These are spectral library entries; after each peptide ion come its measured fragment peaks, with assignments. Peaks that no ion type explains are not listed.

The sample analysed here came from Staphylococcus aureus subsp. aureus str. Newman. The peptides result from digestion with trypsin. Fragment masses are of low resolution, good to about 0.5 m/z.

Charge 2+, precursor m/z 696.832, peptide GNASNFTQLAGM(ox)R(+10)
389.26 = 2660 <y(3)> | 460.27 = 2593 <y(4)> | 591.45 = 5909 <b(6)> | 687.68 = 9999 <precursor-H2O(2+)> | 1180.71 = 3617 <a(12)>
Reliability: 99%

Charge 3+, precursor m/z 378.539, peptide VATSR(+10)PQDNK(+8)
143.04 = 436 <a(2)> | 171.07 = 576 <b(2)> | 269.14 = 1334 <y(2)> | 366.65 = 1609 <b(7)-H2O(2+)> | 372.50 = 1583 <precursor-H2O(3+)> |
424.19 = 3359 <b(8)-H2O(2+)> | 433.25 = 331 <b(8)(2+)> | 482.21 = 9999 <y(8)(2+)> | 508.79 = 5097 <y(9)-H2O(2+)> | 517.76 = 2257 <y(9)(2+)> |
525.25 = 267 <b(5)>
Reliability: 99%

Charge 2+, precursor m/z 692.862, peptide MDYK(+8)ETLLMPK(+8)
252.15 = 1577 <y(2)> | 382.16 = 393 <a(3)> | 383.32 = 781 <y(3)> | 410.35 = 486 <b(3)> | 496.44 = 386 <y(4)> |
569.84 = 9999 <y(9)(2+)> | 609.56 = 536 <y(5)> | 627.41 = 1230 <y(10)(2+)> | 657.32 = 548 <b(5)-H2O> | 683.68 = 2387 <precursor-H2O(2+)> |
710.56 = 1332 <y(6)> | 839.63 = 3730 <y(7)> | 840.64 = 648 <y(7) M+1> | 889.59 = 450 <b(7)> | 975.70 = 917 <y(8)> |
984.61 = 356 <b(8)-H2O> | 985.64 = 505 <b(8)-NH3> | 1002.60 = 1431 <b(8)> | 1115.57 = 782 <b(9)-H2O> | 1133.63 = 3313 <b(9)> |
1134.55 = 684 <b(9) M+1> | 1138.78 = 495 <y(9)>
Reliability: 99%